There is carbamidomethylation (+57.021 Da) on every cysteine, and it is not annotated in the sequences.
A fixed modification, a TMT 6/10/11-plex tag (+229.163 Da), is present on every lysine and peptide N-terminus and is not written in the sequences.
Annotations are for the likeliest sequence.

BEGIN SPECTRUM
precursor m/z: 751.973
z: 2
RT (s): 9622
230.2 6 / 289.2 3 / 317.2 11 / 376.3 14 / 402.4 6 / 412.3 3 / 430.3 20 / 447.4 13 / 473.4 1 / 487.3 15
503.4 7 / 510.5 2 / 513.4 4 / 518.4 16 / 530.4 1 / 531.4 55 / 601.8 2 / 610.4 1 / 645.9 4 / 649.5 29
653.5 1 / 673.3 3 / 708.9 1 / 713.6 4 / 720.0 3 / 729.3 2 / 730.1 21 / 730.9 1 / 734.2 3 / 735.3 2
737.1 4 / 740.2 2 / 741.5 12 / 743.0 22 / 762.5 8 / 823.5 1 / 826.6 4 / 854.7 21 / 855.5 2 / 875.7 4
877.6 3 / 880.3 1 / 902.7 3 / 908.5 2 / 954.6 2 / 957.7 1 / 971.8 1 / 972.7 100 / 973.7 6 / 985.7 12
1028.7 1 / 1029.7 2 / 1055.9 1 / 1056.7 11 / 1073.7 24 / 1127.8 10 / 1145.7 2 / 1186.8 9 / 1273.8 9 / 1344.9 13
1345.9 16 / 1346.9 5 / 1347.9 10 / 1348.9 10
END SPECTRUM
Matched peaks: y1 +K (376.3) | y2 +A (447.4) | y3 +A (518.4) | y4 +M (649.5) | y5 +I (762.5) | y6 +L (875.7) | y7 +P (972.7) | y8 +T (1073.7) | y9 +L (1186.8) | b1 +S (317.2) | b2 +L (430.3) | b3 +T (531.4) | b5 +PL (741.5) | b6 +I (854.7) | b7 +M (985.7) | b8 +A (1056.7) | b9 +A (1127.8) | b2-H2O (412.3) | b3-H2O (513.4) | b4-H2O (610.4) | a1 (289.2) | a2 (402.4) | a3 (503.4) | a5 (713.6) | a6 (826.6) | precursor-H2O++ (743.0) | b6 13C (855.5) | y7 13C (973.7)
ID: SLTPLIMAAK - 99%
Mods: only the fixed ones; Bond coverage: 9 of 9; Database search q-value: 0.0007; Species: Homo sapiens; Termini: one end was not made by the enzyme; Order not fixed by the main ion series: none

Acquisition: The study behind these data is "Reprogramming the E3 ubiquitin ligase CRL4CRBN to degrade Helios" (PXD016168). Taxon: Homo sapiens. For digestion, trypsin was used. Spectra were recorded on Orbitrap Fusion Lumos using CID fragmentation. Fragment tolerance: 0.5 m/z.